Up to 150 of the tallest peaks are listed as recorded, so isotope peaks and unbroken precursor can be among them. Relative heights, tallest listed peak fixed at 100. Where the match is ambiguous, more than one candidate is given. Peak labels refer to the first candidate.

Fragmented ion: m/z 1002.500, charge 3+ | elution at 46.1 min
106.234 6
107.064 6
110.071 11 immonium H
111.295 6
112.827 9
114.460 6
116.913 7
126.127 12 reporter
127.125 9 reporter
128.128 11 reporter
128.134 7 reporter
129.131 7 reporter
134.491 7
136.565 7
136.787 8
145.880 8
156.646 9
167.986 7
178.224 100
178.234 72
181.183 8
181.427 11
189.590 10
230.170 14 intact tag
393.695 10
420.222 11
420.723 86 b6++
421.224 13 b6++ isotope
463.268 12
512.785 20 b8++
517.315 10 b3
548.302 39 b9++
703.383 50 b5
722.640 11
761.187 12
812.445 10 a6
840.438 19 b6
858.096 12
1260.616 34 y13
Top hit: [TMT6plex]-LSSGEHIAAFC[Carbamidomethyl]LTEPASGSDAASIQTR
Confidence: 60%
Not ruled out: none in contention
Precursor neutral mass: 3004.478 Da

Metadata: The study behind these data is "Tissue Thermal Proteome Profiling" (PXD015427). Source species: Rattus norvegicus. Enzymatic digestion was performed using trypsin. Spectra were acquired by HCD fragmentation; the instrument was Q Exactive.